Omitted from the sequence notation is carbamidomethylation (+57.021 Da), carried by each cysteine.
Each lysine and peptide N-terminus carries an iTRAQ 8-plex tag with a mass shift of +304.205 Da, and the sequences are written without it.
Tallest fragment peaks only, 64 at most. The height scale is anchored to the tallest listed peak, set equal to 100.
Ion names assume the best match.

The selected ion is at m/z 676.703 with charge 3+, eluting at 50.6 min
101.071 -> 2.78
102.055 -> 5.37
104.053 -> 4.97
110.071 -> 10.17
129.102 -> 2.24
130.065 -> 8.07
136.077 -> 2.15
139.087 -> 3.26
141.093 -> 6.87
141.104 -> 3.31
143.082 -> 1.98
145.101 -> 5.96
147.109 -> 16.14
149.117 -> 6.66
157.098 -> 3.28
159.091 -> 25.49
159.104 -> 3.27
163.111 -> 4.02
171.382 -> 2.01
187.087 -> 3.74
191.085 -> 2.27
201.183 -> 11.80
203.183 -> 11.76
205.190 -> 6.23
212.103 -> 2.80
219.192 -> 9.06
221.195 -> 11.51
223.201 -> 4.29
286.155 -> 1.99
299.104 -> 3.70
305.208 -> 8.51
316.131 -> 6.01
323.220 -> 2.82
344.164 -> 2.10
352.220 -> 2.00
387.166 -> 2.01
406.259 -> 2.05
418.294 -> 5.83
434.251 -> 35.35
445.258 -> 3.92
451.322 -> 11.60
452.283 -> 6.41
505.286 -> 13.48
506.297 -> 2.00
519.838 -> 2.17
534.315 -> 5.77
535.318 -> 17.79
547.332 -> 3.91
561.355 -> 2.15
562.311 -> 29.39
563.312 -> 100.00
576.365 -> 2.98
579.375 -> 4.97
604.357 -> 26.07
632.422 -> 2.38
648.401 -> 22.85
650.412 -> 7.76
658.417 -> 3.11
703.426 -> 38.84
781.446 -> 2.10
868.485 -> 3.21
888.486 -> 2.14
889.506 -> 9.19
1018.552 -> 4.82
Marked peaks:
y1	451.322
y2	579.375
y3	650.412
y4	781.446
y5	868.485
b1	434.251
b2	505.286
b3	604.357
b4	703.426
b5	889.506
b6	1018.552
a1	406.259
a3	576.365
internal WEA	387.166
Q immonium	101.071
E immonium	102.055
M immonium	104.053
W immonium	159.091
Best candidate: EAVVWEAASMAQK (0.99)
Calculated mass: 2027.0971 Da
Explained intensity: 35%
Backbone bonds with an ion: 11 of 12
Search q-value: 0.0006

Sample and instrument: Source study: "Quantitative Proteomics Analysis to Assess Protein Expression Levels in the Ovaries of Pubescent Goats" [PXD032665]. Sample from Capra hircus. Ovarian proteins extracted, trypsin digested, iTRAQ labelled and pooled; Easy-nLC 1200 C18 nano-LC (60 min gradient) coupled to Orbitrap Exploris 480, nano-ESI positive, data-dependent acquisition with HCD. The sample: strain: Anhui white goat; material: ovary; itraq mix: prepubertal and pubertal ovaries. Digest: trypsin.